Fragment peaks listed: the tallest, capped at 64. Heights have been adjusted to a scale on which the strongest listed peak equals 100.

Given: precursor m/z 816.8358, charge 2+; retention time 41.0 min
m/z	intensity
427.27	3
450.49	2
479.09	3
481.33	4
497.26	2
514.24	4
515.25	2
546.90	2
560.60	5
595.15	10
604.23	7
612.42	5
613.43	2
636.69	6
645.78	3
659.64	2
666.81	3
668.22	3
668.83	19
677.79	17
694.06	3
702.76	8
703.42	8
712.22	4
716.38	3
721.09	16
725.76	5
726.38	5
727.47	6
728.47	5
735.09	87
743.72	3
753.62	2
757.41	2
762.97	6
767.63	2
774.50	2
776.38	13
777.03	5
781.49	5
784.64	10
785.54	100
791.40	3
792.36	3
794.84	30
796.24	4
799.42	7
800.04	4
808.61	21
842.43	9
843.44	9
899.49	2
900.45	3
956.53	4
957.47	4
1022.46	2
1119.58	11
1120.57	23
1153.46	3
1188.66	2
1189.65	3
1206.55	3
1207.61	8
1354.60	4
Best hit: (tmt)-GGHMDDGGYSM(ox)NF
Confidence: 0.99
Competing matches: none in contention
Error: +1.4 ppm; Bonds covered: 8 of 12; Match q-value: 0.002; Precursor neutral mass: 1631.657 Da; Termini: one end was not made by the enzyme; Residues whose order the peaks leave open: G1-H3, M11-F13
Fragment annotation:
y3 427.27
y4 514.24
y7 791.40
b3 481.33
b4 612.42
b5 727.47
b6 842.43
b7 899.49
b8 956.53
b9 1119.58
b10 1206.55
y4-NH3 497.26
y6-H2O 716.38
b10-H2O 1188.66
y4+i 515.25
b4+i 613.43

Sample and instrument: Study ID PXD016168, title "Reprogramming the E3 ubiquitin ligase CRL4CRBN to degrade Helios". The biological source of the sample is Homo sapiens. Proteins were proteolysed with trypsin. Acquired on Orbitrap Fusion Lumos with CID. Low-resolution MS/MS; allow 0.5 m/z on fragment masses.